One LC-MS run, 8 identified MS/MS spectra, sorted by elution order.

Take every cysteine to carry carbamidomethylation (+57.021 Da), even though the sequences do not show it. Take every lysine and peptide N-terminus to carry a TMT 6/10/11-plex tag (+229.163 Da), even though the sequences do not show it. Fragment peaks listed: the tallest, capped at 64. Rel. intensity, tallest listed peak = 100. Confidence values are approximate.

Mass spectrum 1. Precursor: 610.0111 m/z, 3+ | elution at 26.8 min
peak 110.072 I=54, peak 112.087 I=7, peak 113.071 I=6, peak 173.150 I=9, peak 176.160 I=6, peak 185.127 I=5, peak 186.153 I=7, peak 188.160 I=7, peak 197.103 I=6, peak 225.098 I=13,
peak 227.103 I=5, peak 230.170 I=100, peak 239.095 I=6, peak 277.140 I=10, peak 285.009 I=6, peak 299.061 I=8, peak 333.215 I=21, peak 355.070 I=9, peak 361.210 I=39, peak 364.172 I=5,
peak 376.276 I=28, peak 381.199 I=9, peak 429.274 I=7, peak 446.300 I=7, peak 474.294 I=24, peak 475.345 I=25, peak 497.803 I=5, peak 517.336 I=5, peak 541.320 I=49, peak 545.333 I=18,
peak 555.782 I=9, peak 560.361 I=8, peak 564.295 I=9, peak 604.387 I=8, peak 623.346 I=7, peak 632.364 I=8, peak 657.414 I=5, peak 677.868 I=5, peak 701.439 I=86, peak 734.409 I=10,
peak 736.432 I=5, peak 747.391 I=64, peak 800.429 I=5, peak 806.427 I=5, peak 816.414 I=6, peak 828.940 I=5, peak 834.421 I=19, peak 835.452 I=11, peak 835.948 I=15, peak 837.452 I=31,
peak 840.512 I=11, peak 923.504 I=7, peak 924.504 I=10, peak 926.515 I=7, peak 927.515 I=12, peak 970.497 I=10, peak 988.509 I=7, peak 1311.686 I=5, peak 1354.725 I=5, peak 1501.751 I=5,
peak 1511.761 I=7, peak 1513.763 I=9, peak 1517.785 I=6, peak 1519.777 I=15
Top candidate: MIASDSHRPEVK
How sure: very high
Bonds covered: 11 of 11
Protein match: Bcl-2-associated transcription factor 1 (BCLAF1, Q9NYF8)
Taxon: Homo sapiens
Fragment matches:
H immonium: 110.07
R-NH3 immonium: 112.09
IA internal: 185.13
SH-CO internal: 197.10
SH internal: 225.10
PE internal: 227.10
cleaved tag: 230.17
a1: 333.22
b1: 361.21
y1: 376.28
SHR internal: 381.20
y5^2: 429.27
a2: 446.30
b2: 474.29
y2: 475.35
y6^2: 497.80
a3: 517.34
y7^2: 541.32
b3: 545.33
b8-NH3^2: 555.78
b8^2: 564.30
y3: 604.39
b4: 632.36
y10^2: 677.87
y4: 701.44
y11^2: 734.41
b5: 747.39
a6: 806.43
b6-H2O: 816.41
b6: 834.42
y5-NH3: 840.51
y10: 1354.73

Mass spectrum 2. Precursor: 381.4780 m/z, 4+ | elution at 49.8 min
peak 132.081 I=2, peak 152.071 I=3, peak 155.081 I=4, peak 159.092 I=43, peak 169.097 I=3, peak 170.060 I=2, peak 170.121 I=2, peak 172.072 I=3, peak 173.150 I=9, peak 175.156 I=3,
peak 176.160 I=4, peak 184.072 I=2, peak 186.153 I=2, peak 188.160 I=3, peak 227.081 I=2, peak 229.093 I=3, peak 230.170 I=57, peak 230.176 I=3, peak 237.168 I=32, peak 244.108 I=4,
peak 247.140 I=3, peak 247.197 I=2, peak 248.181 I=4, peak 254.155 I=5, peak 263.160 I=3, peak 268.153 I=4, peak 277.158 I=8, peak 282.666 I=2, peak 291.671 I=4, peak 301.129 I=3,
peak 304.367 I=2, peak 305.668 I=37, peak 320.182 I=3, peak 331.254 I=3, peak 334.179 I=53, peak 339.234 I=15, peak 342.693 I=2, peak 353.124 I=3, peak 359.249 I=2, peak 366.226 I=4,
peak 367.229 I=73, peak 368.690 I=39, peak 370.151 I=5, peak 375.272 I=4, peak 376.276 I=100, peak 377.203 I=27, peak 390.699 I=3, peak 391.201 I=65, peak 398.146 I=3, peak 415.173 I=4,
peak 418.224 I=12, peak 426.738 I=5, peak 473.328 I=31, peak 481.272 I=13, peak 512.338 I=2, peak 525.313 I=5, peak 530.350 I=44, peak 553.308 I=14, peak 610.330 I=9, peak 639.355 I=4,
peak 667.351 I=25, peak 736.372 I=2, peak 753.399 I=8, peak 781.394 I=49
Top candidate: HWGGNVLGPK
How sure: very high
Bonds covered: 8 of 9
Protein match: Large ribosomal subunit protein eL8 (RPL7A, P62424)
Taxon: Homo sapiens
Fragment matches:
GP internal: 155.08
W immonium: 159.09
GN internal: 172.07
GGN internal: 229.09
cleaved tag: 230.17
y2^2: 237.17
WG internal: 244.11
b2-H2O^2: 268.15
b2^2: 277.16
WGG internal: 301.13
b3^2: 305.67
b4^2: 334.18
a1: 339.23
y1-NH3: 359.25
b1: 367.23
y1: 376.28
b5^2: 391.20
WGGN internal: 415.17
y2: 473.33
y3-H2O: 512.34
a2: 525.31
y3: 530.35
b2: 553.31
b3: 610.33
a4: 639.36
b4: 667.35
a5: 753.40
b5: 781.39

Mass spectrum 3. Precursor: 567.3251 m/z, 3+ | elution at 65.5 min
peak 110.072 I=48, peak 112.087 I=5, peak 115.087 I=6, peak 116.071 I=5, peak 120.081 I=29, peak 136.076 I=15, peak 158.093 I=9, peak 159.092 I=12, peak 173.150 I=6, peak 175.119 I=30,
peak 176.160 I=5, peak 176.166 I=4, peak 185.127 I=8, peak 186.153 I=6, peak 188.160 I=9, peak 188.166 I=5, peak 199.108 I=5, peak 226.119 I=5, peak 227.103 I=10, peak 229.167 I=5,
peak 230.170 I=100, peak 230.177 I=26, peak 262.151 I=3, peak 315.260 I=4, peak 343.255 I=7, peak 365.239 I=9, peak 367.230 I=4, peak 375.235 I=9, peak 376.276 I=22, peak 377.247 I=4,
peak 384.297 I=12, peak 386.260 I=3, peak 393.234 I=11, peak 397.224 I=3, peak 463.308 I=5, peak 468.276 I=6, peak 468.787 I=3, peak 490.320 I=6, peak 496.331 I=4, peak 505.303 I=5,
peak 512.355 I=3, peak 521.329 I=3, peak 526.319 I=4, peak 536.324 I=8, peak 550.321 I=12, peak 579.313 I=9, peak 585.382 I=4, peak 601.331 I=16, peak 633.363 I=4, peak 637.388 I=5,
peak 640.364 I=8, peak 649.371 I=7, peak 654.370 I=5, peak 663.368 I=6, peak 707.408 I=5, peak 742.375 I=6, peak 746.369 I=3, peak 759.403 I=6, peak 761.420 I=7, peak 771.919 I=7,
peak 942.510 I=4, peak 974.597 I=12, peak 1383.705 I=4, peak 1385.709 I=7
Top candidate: YWYKPEISR
How sure: very high
Bonds covered: 7 of 8
Protein match: Tensin-1 (TNS1, Q9HBL0)
Taxon: Homo sapiens
Fragment matches:
R-NH3 immonium: 112.09
Y immonium: 136.08
y1-NH3: 158.09
W immonium: 159.09
y1: 175.12
cleaved tag: 230.17
y2: 262.15
a1: 365.24
y3: 375.24
b1: 393.23
b4^2: 550.32
b2: 579.31
y5: 601.33
y8^2: 654.37
b6^2: 663.37
WYK internal: 707.41
b3: 742.38

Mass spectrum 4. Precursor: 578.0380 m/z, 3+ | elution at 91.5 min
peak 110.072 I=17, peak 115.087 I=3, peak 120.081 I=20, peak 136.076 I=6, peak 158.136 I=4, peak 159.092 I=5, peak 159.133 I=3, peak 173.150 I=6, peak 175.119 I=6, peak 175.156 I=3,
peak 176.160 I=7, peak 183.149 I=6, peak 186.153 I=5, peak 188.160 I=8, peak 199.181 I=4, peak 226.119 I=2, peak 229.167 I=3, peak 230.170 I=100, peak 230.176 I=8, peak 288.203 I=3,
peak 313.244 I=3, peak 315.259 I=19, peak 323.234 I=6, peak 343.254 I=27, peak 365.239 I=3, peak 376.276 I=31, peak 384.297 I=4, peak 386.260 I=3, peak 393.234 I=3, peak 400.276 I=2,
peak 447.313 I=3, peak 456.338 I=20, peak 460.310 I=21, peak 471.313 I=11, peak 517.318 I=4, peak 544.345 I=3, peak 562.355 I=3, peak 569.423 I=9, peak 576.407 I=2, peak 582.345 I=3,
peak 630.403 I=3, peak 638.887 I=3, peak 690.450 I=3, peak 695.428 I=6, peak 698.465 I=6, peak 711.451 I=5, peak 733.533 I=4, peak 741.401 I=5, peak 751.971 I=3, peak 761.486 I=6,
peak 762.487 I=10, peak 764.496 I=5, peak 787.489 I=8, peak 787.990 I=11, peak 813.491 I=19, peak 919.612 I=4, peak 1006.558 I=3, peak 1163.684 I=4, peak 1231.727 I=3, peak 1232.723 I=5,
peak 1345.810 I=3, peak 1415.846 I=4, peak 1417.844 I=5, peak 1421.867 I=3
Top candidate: ILIEDWKK
How sure: very high
Bonds covered: 7 of 7
Protein match: Glucosidase 2 subunit beta (PRKCSH, P14314)
Taxon: Homo sapiens
Fragment matches:
W immonium: 159.09
cleaved tag: 230.17
a1: 315.26
b1: 343.25
y1: 376.28
b2: 456.34
y3^2: 460.31
b3: 569.42
y5^2: 582.35
y6^2: 638.89
y7^2: 695.43
b4: 698.47
y2: 733.53
b5: 813.49
y3: 919.61
y5: 1163.68

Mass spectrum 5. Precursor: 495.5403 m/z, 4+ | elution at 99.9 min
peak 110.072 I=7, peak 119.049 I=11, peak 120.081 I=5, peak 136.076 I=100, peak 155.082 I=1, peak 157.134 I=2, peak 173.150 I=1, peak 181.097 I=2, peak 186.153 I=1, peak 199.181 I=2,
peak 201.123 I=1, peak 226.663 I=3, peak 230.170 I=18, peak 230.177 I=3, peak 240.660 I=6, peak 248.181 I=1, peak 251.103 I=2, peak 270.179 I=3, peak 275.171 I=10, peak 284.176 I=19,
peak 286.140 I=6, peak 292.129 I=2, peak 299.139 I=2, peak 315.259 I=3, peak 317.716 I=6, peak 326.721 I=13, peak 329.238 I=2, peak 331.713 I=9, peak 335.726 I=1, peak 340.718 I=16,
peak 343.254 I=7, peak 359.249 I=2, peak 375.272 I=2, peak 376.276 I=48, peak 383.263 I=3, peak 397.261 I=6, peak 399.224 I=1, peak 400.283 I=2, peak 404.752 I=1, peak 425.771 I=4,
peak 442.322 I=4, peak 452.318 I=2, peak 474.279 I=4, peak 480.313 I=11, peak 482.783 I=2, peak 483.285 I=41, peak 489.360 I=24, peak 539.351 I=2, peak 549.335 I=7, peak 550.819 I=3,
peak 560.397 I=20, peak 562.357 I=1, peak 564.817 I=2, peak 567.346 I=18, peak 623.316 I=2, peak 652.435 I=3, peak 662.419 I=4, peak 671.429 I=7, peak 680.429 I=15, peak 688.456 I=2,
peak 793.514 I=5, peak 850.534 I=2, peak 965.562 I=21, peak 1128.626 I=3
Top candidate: LHSLLGDYYQAIK
How sure: very high
Bonds covered: 12 of 12
Protein match: Eukaryotic translation initiation factor 3 subunit L (EIF3L, Q9Y262)
Taxon: Homo sapiens
Fragment matches:
H immonium: 110.07
Y immonium: 136.08
SL internal: 201.12
cleaved tag: 230.17
b2^2: 240.66
b3-H2O^2: 275.17
b3^2: 284.18
LGD internal: 286.14
YQ internal: 292.13
a1: 315.26
b4-H2O^2: 331.71
b4^2: 340.72
b1: 343.25
y1-NH3: 359.25
y1: 376.28
b5^2: 397.26
LLGD internal: 399.22
b6^2: 425.77
a2: 452.32
b7-H2O^2: 474.28
b2: 480.31
b7^2: 483.29
y2: 489.36
a3: 539.35
b3-H2O: 549.34
y3: 560.40
b8^2: 564.82
b3: 567.35
a4: 652.44
b4-H2O: 662.42
y4-NH3: 671.43
b4: 680.43
y4: 688.46
b5: 793.51
b6: 850.53
b7: 965.56
b8: 1128.63

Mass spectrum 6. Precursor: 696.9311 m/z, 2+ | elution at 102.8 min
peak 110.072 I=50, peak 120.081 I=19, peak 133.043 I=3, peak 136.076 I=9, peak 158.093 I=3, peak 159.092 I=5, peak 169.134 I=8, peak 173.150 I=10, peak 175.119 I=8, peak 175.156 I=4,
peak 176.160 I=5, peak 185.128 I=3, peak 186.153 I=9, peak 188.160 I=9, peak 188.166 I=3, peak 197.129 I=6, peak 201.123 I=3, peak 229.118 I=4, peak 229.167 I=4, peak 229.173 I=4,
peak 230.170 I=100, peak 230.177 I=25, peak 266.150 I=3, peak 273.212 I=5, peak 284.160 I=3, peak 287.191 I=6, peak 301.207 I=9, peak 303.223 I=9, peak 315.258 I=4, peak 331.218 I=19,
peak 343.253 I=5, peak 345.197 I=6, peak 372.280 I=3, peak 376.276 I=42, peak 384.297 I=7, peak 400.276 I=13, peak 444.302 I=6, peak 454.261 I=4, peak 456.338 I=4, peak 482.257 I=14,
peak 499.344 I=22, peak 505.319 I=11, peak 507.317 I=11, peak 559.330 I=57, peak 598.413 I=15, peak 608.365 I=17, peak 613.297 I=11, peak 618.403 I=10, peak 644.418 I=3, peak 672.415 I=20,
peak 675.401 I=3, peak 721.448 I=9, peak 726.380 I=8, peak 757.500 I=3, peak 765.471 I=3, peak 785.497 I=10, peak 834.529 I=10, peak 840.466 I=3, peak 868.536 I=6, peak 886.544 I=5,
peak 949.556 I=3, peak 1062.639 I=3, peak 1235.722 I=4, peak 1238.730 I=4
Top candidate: TLDLLTMK
How sure: very high
Bonds covered: 7 of 7
Protein match: Septin-10 (SEPTIN10, Q9P0V9)
Taxon: Homo sapiens
Fragment matches:
cleaved tag: 230.17
a1: 303.22
b1: 331.22
y1: 376.28
b2: 444.30
y2: 507.32
b3: 559.33
y3: 608.37
a4: 644.42
b4: 672.42
y4: 721.45
a5: 757.50
b5: 785.50
y5: 834.53
b6-H2O: 868.54
b6: 886.54
y6: 949.56
y7: 1062.64

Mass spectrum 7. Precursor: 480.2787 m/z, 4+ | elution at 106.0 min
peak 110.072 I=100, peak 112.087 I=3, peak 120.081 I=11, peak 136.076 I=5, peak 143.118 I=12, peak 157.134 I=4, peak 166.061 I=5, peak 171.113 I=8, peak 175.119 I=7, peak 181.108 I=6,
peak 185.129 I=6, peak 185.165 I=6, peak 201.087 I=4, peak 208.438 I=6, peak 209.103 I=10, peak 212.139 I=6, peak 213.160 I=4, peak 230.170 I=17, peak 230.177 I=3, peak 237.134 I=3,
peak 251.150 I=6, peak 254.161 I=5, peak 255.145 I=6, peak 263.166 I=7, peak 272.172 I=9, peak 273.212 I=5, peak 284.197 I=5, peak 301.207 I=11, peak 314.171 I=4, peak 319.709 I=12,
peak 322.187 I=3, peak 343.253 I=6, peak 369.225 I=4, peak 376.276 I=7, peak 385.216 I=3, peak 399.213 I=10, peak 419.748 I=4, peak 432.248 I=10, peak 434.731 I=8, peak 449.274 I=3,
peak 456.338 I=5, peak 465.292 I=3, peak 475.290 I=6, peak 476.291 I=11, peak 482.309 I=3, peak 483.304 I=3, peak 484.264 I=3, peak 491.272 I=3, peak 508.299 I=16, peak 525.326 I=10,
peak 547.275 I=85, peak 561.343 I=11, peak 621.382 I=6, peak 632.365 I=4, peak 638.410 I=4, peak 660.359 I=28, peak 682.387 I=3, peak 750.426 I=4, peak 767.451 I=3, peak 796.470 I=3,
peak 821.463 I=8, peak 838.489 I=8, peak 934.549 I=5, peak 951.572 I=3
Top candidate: AMDLHAVLAELPRPR
How sure: very high
Bonds covered: 13 of 14
Protein match: Nuclear receptor-binding protein 2 (NRBP2, Q9NSY0)
Taxon: Homo sapiens
Fragment matches:
H immonium: 110.07
R-NH3 immonium: 112.09
AV-CO internal: 143.12
LA-CO internal: 157.13
AV internal: 171.11
y1: 175.12
HA-CO internal: 181.11
LA internal: 185.13
VL-CO internal: 185.17
AE internal: 201.09
HA internal: 209.10
VL internal: 213.16
cleaved tag: 230.17
LH internal: 251.15
y2-H2O: 254.16
y2-NH3: 255.15
y4^2: 263.17
y2: 272.17
a1: 273.21
AVL internal: 284.20
b1: 301.21
LAE internal: 314.17
y5^2: 319.71
LHA internal: 322.19
b5^2: 399.21
y7^2: 419.75
b2: 432.25
b6^2: 434.73
y8^2: 476.29
b7^2: 484.26
y4-NH3: 508.30
y4: 525.33
b3: 547.28
y10^2: 561.34
y5-NH3: 621.38
a4: 632.37
y5: 638.41
b4: 660.36
y6-NH3: 750.43
y6: 767.45
y7-NH3: 821.46
y7: 838.49
y8-NH3: 934.55
y8: 951.57

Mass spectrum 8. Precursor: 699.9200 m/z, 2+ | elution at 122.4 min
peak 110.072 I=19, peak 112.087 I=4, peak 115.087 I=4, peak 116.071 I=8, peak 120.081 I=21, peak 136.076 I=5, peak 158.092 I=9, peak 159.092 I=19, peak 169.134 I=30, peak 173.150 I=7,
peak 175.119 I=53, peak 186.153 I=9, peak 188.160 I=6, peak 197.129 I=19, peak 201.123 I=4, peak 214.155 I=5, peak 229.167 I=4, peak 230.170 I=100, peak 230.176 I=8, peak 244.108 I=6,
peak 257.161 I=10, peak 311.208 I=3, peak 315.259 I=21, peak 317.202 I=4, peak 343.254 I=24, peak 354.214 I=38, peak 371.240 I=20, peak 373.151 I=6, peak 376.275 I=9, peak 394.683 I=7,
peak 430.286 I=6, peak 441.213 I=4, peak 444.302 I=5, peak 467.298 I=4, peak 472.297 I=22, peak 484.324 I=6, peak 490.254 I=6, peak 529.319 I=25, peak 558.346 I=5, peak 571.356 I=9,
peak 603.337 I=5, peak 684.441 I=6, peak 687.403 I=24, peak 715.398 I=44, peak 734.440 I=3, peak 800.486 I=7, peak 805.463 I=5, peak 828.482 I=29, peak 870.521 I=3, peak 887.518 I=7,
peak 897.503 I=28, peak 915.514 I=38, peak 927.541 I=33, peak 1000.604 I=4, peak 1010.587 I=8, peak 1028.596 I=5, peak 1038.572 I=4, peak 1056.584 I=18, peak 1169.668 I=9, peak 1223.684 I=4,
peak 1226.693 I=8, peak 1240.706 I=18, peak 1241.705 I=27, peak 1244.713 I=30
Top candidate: LEGWLSLPVR
How sure: very high
Bonds covered: 8 of 9
Protein match: Rho-associated protein kinase 2 (ROCK2, O75116)
Taxon: Homo sapiens
Fragment matches:
R-NH3 immonium: 112.09
y1-NH3: 158.09
W immonium: 159.09
PV-CO internal: 169.13
y1: 175.12
PV internal: 197.13
LS internal: 201.12
cleaved tag: 230.17
GW internal: 244.11
y2-NH3: 257.16
a1: 315.26
b1: 343.25
y3-NH3: 354.21
y3: 371.24
EGW internal: 373.15
a2: 444.30
y4-NH3: 467.30
b2: 472.30
y4: 484.32
b3: 529.32
y5: 571.36
y6: 684.44
a4: 687.40
b4: 715.40
a5: 800.49
b5: 828.48
y7: 870.52
a6: 887.52
b6-H2O: 897.50
b6: 915.51
y8: 927.54
a7: 1000.60
b7-H2O: 1010.59
b7: 1028.60
y9-H2O: 1038.57
y9: 1056.58

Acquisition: Source organism: Homo sapiens. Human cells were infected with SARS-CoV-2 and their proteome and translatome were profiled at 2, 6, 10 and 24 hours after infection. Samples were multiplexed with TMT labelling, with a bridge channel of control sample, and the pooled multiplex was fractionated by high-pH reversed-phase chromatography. Sample conditions: run type: fraction series; material: cells; fraction: 7. The proteins underwent trypsin digestion. MS/MS on Q Exactive HF, fragmentation by HCD.